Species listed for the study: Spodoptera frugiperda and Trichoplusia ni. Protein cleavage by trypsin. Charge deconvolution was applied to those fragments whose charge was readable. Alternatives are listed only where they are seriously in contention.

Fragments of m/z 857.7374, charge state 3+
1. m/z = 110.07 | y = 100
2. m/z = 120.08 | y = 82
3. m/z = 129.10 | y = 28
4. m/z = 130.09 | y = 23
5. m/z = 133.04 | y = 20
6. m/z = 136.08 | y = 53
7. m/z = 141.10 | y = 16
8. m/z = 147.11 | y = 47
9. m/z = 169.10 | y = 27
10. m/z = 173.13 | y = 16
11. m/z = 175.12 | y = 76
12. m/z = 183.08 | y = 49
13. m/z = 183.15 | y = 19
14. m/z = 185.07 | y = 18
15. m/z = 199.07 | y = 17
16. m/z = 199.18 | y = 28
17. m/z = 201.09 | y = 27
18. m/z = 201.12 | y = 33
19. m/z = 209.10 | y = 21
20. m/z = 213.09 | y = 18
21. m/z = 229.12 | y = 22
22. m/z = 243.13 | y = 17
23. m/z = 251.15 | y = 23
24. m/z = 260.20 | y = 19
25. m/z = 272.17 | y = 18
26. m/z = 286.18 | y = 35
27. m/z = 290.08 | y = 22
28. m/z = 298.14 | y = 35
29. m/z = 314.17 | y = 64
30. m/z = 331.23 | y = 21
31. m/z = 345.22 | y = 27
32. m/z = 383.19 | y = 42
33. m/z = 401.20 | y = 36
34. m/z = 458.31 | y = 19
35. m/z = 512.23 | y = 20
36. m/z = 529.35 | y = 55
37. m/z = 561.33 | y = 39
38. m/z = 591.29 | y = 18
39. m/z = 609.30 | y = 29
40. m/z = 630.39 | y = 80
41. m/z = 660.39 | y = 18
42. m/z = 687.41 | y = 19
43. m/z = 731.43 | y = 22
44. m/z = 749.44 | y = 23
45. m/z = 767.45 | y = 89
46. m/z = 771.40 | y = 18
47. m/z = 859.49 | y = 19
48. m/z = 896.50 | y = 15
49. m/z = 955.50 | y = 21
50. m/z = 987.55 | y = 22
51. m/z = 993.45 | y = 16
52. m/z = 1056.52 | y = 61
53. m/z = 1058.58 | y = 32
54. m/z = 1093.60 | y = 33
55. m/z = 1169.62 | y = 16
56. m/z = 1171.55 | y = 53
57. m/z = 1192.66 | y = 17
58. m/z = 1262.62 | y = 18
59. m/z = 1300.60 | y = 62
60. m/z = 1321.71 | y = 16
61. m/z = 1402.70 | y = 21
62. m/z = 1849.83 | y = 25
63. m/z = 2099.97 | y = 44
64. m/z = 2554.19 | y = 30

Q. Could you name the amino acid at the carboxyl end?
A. It is arginine (R).

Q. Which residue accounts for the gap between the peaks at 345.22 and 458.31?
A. A gap of 113.09 fits leucine or isoleucine (L/I), residue mass 113.08.

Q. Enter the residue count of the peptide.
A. Residue count: 22.

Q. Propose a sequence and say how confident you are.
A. ETGLAHLC[+57.0215]EFIEDC[+57.0215]EHTALAVR (confident)

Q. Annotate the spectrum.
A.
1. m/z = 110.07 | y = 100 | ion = imm(H)
2. m/z = 120.08 | y = 82 | ion = imm(F)
3. m/z = 129.10 | y = 28 | ion = ?
4. m/z = 130.09 | y = 23 | ion = ?
5. m/z = 133.04 | y = 20 | ion = imm(C(cam))
6. m/z = 136.08 | y = 53 | ion = ?
7. m/z = 141.10 | y = 16 | ion = ?
8. m/z = 147.11 | y = 47 | ion = ?
9. m/z = 169.10 | y = 27 | ion = ?
10. m/z = 173.13 | y = 16 | ion = ?
11. m/z = 175.12 | y = 76 | ion = y1
12. m/z = 183.08 | y = 49 | ion = ?
13. m/z = 183.15 | y = 19 | ion = ?
14. m/z = 185.07 | y = 18 | ion = ?
15. m/z = 199.07 | y = 17 | ion = ?
16. m/z = 199.18 | y = 28 | ion = ?
17. m/z = 201.09 | y = 27 | ion = ?
18. m/z = 201.12 | y = 33 | ion = ?
19. m/z = 209.10 | y = 21 | ion = int(AH)
20. m/z = 213.09 | y = 18 | ion = b2-18
21. m/z = 229.12 | y = 22 | ion = ?
22. m/z = 243.13 | y = 17 | ion = int(IE)
23. m/z = 251.15 | y = 23 | ion = int(HL)
24. m/z = 260.20 | y = 19 | ion = ?
25. m/z = 272.17 | y = 18 | ion = ?
26. m/z = 286.18 | y = 35 | ion = int(TAL)
27. m/z = 290.08 | y = 22 | ion = int(C[+57.0215]E)
28. m/z = 298.14 | y = 35 | ion = ?
29. m/z = 314.17 | y = 64 | ion = ?
30. m/z = 331.23 | y = 21 | ion = ?
31. m/z = 345.22 | y = 27 | ion = y3
32. m/z = 383.19 | y = 42 | ion = b4-18
33. m/z = 401.20 | y = 36 | ion = b4
34. m/z = 458.31 | y = 19 | ion = y4
35. m/z = 512.23 | y = 20 | ion = ?
36. m/z = 529.35 | y = 55 | ion = y5
37. m/z = 561.33 | y = 39 | ion = ?
38. m/z = 591.29 | y = 18 | ion = b6-18
39. m/z = 609.30 | y = 29 | ion = b6
40. m/z = 630.39 | y = 80 | ion = y6
41. m/z = 660.39 | y = 18 | ion = ?
42. m/z = 687.41 | y = 19 | ion = ?
43. m/z = 731.43 | y = 22 | ion = ?
44. m/z = 749.44 | y = 23 | ion = y7-18
45. m/z = 767.45 | y = 89 | ion = y7
46. m/z = 771.40 | y = 18 | ion = ?
47. m/z = 859.49 | y = 19 | ion = ?
48. m/z = 896.50 | y = 15 | ion = y8
49. m/z = 955.50 | y = 21 | ion = ?
50. m/z = 987.55 | y = 22 | ion = ?
51. m/z = 993.45 | y = 16 | ion = b9-18
52. m/z = 1056.52 | y = 61 | ion = y9
53. m/z = 1058.58 | y = 32 | ion = ?
54. m/z = 1093.60 | y = 33 | ion = ?
55. m/z = 1169.62 | y = 16 | ion = ?
56. m/z = 1171.55 | y = 53 | ion = y10
57. m/z = 1192.66 | y = 17 | ion = ?
58. m/z = 1262.62 | y = 18 | ion = ?
59. m/z = 1300.60 | y = 62 | ion = y11
60. m/z = 1321.71 | y = 16 | ion = ?
61. m/z = 1402.70 | y = 21 | ion = ?
62. m/z = 1849.83 | y = 25 | ion = y15
63. m/z = 2099.97 | y = 44 | ion = y17
64. m/z = 2554.19 | y = 30 | ion = ?

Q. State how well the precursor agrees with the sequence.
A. By calculation the m/z is 857.7371, which means an error of +0.4 ppm.

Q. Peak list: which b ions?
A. b4 and b6.

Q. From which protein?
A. Coatomer subunit gamma (LOC118280356, A0A2H1WIN6, Spodoptera frugiperda), residues 432 to 453; the same sequence is also encoded elsewhere (other genes: 1).